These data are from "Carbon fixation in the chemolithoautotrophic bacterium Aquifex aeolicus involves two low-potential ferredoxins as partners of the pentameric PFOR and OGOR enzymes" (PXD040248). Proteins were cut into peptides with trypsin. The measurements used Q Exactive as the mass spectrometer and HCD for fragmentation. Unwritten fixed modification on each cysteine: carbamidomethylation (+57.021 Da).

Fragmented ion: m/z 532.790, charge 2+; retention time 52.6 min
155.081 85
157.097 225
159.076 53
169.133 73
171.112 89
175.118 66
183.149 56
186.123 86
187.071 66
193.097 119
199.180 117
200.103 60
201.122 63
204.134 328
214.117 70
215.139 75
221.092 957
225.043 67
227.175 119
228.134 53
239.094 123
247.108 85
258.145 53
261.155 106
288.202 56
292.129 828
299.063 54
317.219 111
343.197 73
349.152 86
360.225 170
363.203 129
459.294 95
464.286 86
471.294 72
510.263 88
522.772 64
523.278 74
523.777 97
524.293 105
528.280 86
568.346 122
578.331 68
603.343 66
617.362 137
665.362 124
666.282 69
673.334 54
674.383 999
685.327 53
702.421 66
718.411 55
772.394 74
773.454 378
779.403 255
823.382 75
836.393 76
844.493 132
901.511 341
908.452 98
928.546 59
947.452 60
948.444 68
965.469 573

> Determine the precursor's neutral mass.
From (m/z − 1.00728) × 2 we get 1063.565 Da.

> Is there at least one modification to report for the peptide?
The answer is no.

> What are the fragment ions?
157.097: int VG
159.076: int GT
171.112: int AV
186.123: int VN-CO
193.097: a2
201.122: int TV
214.117: int VN
221.092: b2
228.134: int GAV
258.145: int GTV
292.129: b3
343.197: y3-NH3
360.225: y3
459.294: y4
617.362: y6
674.383: y7
773.454: y8
844.493: y9
901.511: y10

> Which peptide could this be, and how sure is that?
YGAVGGTVNVK (confidence 99%)

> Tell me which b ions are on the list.
b2 and b3.

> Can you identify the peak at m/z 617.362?
The signal at m/z 617.362 is annotated y6: the last 6 residues (GTVNVK), charge 1+.